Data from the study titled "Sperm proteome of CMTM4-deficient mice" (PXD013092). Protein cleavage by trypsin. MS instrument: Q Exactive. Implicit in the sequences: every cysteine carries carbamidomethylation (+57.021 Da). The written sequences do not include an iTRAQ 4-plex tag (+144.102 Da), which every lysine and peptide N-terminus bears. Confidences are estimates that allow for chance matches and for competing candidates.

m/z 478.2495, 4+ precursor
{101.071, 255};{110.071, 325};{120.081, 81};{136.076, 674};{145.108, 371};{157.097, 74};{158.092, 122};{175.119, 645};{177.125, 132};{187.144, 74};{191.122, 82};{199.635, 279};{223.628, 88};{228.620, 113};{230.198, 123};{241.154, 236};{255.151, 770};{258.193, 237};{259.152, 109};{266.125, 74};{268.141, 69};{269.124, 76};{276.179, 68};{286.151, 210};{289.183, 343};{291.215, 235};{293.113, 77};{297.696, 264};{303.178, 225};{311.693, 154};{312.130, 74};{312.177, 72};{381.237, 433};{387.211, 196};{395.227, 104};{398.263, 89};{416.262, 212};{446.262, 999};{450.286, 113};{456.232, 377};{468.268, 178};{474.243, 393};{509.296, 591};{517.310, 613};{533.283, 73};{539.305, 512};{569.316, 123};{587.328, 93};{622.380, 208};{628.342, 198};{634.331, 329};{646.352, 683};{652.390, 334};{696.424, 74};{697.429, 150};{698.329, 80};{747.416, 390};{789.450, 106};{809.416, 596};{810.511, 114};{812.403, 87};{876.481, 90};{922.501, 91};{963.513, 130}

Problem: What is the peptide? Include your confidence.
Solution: NQSIQTMSSHLAGVHR
Assignment confidence: 99%

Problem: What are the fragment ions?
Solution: 101.07 -> Q immonium; 110.07 -> H immonium; 145.11 -> whole tag; 158.09 -> y1-NH3; 175.12 -> y1; 259.15 -> b1; 312.13 -> internal SSH; 312.18 -> y2; 387.21 -> b2; 395.23 -> y7^2; 456.23 -> b3-H2O; 468.27 -> y4; 474.24 -> b3; 539.31 -> y5; 569.32 -> b4-H2O; 587.33 -> b4; 652.39 -> y6; 789.45 -> y7; 876.48 -> y8; 963.51 -> y9

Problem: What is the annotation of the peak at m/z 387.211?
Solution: The peak at m/z 387.211 comes from b2, that is, the first 2 residues (NQ), charge 1+.

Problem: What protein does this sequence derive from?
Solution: Isoform 7 of Septin-4 (Septin4, P28661-7), residues 131 to 146.